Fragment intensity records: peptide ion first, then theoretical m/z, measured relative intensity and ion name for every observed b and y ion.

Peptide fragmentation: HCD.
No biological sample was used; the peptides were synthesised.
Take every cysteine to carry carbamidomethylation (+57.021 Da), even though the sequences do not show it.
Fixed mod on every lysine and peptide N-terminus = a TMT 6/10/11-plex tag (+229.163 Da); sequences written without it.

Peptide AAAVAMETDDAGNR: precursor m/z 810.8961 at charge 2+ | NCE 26
417.2205/999 <y4>
1204.5718/629 <b10>
532.2474/430 <y5>
542.3500/380 <b4>
1089.5448/340 <b9>
1079.4423/310 <y10>
443.2816/290 <b3>
301.2073/250 <b1>
613.3871/220 <b5>
1320.5848/200 <y13>
372.2444/190 <b2>
873.4702/180 <b7>
1178.5106/180 <y11>
748.3220/160 <y7>
1249.5477/150 <y12>
744.4276/140 <b6>
1008.4051/130 <y9>
175.1190/110 <y1>
877.3646/80 <y8>
974.5178/50 <b8>
1446.6732/50 <b13>
1275.6089/40 <b11>
1332.6302/40 <b12>
346.1833/30 <y3>
647.2744/30 <y6>

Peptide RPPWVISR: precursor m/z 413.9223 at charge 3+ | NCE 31
474.3035/999 <y4>
375.2350/789 <y3>
433.2659/500 <b5++>
489.8080/470 <b6++>
175.1190/440 <y1>
533.3240/360 <b7++>
660.3828/310 <y5>
854.4883/310 <y7>
427.7478/290 <y7++>
262.1510/200 <y2>
383.7317/150 <b4++>
193.6393/140 <b1++>
757.4355/140 <y6>
386.2713/100 <b1>
865.5246/100 <b5>
379.2214/90 <y6++>
237.6554/30 <y4++>
290.6920/30 <b3++>
766.4562/30 <b4>
188.1212/20 <y3++>
242.1657/20 <b2++>
580.3768/10 <b3>

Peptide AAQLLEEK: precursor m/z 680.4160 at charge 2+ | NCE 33
500.3030/999 <b3>
376.2757/929 <y1>
747.4450/929 <y4>
613.3871/909 <b4>
301.2073/799 <b1>
634.3609/799 <y3>
1059.6248/759 <y7>
372.2444/729 <b2>
505.3183/729 <y2>
855.5137/679 <b6>
726.4711/659 <b5>
860.5291/619 <y5>
984.5563/559 <b7>
988.5876/490 <y6>

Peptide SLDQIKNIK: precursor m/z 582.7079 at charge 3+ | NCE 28
601.4053/999 <y6++>
545.3132/410 <b3>
572.3605/160 <b6++>
376.2757/110 <y1>
629.3820/90 <b7++>
685.9240/90 <b8++>
715.4608/90 <y8++>
603.4027/80 <y3>
658.9188/80 <y7++>
480.8340/70 <y4++>
317.2022/60 <b1>
537.3760/60 <y5++>
430.2863/50 <b2>
489.3598/50 <y2>

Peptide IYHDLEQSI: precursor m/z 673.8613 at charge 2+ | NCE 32
379.7054/999 <b4++>
500.7687/889 <b6++>
564.7980/639 <b7++>
436.2474/480 <b5++>
758.4034/390 <b4>
1000.5301/310 <b6>
871.4875/190 <b5>
608.3140/180 <b8++>
643.3765/160 <b3>
219.1339/120 <y2>
506.3176/120 <b2>
343.2543/80 <b1>
132.1019/60 <y1>
347.1925/60 <y3>
1128.5887/40 <b7>
110.0706/30 <H immonium>
476.2351/10 <y4>

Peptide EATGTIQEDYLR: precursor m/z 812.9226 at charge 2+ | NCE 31
451.2664/999 <y3>
175.1190/509 <y1>
359.2128/509 <b1>
1174.5789/330 <b9>
689.3668/320 <b5>
430.2499/290 <b2>
802.4508/290 <b6>
566.2933/220 <y4>
531.2976/200 <b3>
588.3190/150 <b4>
930.5094/130 <b7>
1266.6324/110 <y11>
1059.5520/90 <b8>
1195.5953/80 <y10>
823.3945/60 <y6>
1094.5476/60 <y9>
288.2030/40 <y2>

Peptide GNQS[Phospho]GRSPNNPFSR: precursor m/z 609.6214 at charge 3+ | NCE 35
566.2863/999 <y10++>
175.1190/879 <y1>
506.2722/659 <y4>
831.4108/649 <y7>
918.4428/460 <y8>
734.3580/380 <y6>
401.2346/260 <b2>
620.3151/230 <y5>
416.2090/220 <y7++>
529.2932/170 <b3>
661.2960/150 <b10++>
409.2194/110 <y3>
262.1510/100 <y2>
537.7756/80 <y9++>
287.1917/70 <b1>
459.7250/70 <y8++>
253.6397/50 <y4++>
455.2107/50 <b6++>

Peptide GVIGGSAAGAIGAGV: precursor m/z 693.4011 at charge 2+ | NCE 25
970.5519/999 <b10>
1083.6360/537 <b11>
303.1663/328 <y4>
175.1077/268 <y2>
842.4933/254 <b8>
416.2504/224 <y5>
899.5148/164 <b9>
246.1448/134 <y3>
499.3441/134 <b3>
1140.6575/134 <b12>
771.4562/104 <b7>
556.3656/60 <b4>

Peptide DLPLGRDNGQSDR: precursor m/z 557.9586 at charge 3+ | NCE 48
345.1971/999 <b1>
175.1190/889 <y1>
458.2812/879 <b2>
676.3009/170 <y6>
562.2579/90 <y5>
377.1779/80 <y3>
555.3340/80 <b3>
664.3393/70 <y12++>
668.4180/60 <b4>
791.3278/60 <y7>
290.1459/50 <y2>
498.7874/40 <b7++>
607.7972/40 <y11++>
505.2365/30 <y4>
584.3196/30 <b9++>
725.4395/30 <b5>
441.2740/20 <b6++>
502.7289/10 <y9++>
555.8089/10 <b8++>
559.2709/10 <y10++>

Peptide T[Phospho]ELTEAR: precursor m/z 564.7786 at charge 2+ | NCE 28
246.1561/999 <y2>
883.4011/230 <b5>
175.1190/200 <y1>
718.3730/190 <y6>
411.1842/170 <b1>
589.3304/140 <y5>
476.2463/120 <y4>
653.3109/120 <b3>
540.2268/90 <b2>
375.1987/50 <y3>
954.4382/50 <b6>
754.3586/20 <b4>

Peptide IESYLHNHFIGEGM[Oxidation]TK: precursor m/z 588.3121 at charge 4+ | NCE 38
376.2757/999 <y1>
477.3234/919 <y2>
612.3221/919 <b8++>
543.7927/480 <b7++>
685.8564/420 <b9++>
835.4763/300 <b5>
486.7712/210 <b6++>
722.3922/210 <b4>
742.3984/170 <b10++>
559.3289/160 <b3>
770.9091/110 <b11++>
972.5352/110 <b6>
472.2969/80 <b2>
863.9412/80 <b13++>
1086.5781/80 <b7>
343.2543/60 <b1>
457.5733/60 <b9+++>
681.3802/60 <y4>
408.5505/50 <b8+++>
576.2965/40 <b13+++>
239.1653/30 <y2++>
495.2680/30 <b10+++>
514.2752/30 <b11+++>
624.3588/30 <y3>
312.6830/20 <y3++>
557.2894/20 <b12+++>
867.4443/20 <y6>
1223.6371/20 <b8>

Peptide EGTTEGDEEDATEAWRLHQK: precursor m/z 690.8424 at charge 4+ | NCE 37
699.3962/999 <y9++>
792.4282/929 <y11++>
734.9147/849 <y10++>
584.3511/669 <y7++>
648.8724/669 <y8++>
618.3297/549 <b4>
919.4206/549 <b7>
747.3722/490 <b5>
856.9495/410 <y12++>
517.2819/360 <b3>
548.8325/270 <y6++>
804.3937/260 <b6>
376.2757/210 <y1>
504.3343/210 <y2>
1048.4633/200 <b8>
921.4708/130 <y13++>
641.3932/110 <y3>
455.7928/100 <y5++>
359.2128/90 <b1>
1007.4950/90 <y15++>
416.2343/80 <b2>
754.4773/70 <y4>
321.2003/60 <y3++>
466.5999/60 <y9+++>
490.2789/50 <y10+++>
978.9843/50 <y14++>
1292.5327/50 <b10>
1177.5059/40 <b9>
389.9031/20 <y7+++>
432.9173/20 <y8+++>
528.6212/20 <y11+++>
377.7423/10 <y4++>
1003.9425/10 <b16++>
1167.6948/10 <y7>